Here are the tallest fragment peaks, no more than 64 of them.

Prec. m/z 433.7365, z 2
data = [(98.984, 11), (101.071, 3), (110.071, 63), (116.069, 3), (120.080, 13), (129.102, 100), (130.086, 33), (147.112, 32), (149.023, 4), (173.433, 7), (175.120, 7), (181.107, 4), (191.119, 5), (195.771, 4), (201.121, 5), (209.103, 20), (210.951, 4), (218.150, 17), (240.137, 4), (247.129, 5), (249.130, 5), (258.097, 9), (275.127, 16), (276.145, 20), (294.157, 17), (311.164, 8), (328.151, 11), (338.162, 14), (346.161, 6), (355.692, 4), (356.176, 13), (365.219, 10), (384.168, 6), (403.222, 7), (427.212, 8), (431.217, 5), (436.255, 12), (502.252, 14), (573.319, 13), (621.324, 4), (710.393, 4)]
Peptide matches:
* GVHHAFAK (very strong)
PTMs: none
Chemical formula: C40H59N13O9
Error: +3.0 ppm
Share of listed intensity explained: 77%
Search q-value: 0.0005
Protein match: Mitochondrial uncoupling protein 4 (Slc25a27, Q9D6D0)
Protein positions: 171-178
Order not shown by the fragments: G1-V2
Fragment ions:
- y1, 147.112
- y2, 218.150
- y3, 365.219
- y4, 436.255
- y5, 573.319
- y6^2+, 355.692
- b3, 294.157
- b4, 431.217
- b5, 502.252
- y1-NH3, 130.086
- y2-NH3, 201.121
- b3-H2O, 276.145
- a2, 129.102
- a4, 403.222
- HA-CO internal, 181.107
- HA internal, 209.103
- HH-CO internal, 247.129
- HH internal, 275.127
- HHA internal, 346.161
- HAFA internal, 427.212
- immonium H, 110.071
- immonium F, 120.080

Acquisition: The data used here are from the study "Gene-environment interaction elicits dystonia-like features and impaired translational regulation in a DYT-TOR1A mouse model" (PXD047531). Sampled organism(s): Mus musculus. Recorded for this sample: material: cerebral cortex; treatment: naive (no nerve injury); fraction: 5. Enzyme: trypsin. Mass spectrometer Orbitrap Fusion, fragmentation HCD.